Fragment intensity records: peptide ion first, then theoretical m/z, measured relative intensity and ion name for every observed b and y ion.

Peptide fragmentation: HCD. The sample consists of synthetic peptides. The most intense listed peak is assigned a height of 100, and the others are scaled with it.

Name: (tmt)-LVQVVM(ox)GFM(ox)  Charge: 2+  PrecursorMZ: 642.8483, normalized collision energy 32
166.053 ... 81 y(1)
313.122 ... 24 y(2)
343.254 ... 8 b(1)
370.143 ... 15 y(3)
442.323 ... 15 b(2)
517.179 ... 19 y(4)
570.381 ... 52 b(3)
616.247 ... 3 y(5)
669.450 ... 99 b(4)
768.518 ... 100 b(5)
915.553 ... 31 b(6)
972.575 ... 33 b(7)
1119.643 ... 11 b(8)

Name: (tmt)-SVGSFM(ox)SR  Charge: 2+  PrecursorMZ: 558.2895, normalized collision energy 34
175.119 ... 97 y(1)
262.151 ... 28 y(2)
317.202 ... 80 b(1)
416.271 ... 44 b(2)
473.292 ... 24 b(3)
556.255 ... 6 y(4)
560.324 ... 79 b(4)
700.308 ... 27 y(6)
707.393 ... 100 b(5)
799.377 ... 23 y(7)
854.428 ... 38 b(6)
941.460 ... 16 b(7)

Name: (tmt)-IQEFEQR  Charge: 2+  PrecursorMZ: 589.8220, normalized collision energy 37
175.119 ... 56 y(1)
303.178 ... 100 y(2)
343.254 ... 35 b(1)
432.220 ... 3 y(3)
471.313 ... 28 b(2)
579.289 ... 27 y(4)
600.355 ... 75 b(3)
708.331 ... 9 y(5)
747.424 ... 44 b(4)
836.390 ... 34 y(6)
876.466 ... 69 b(5)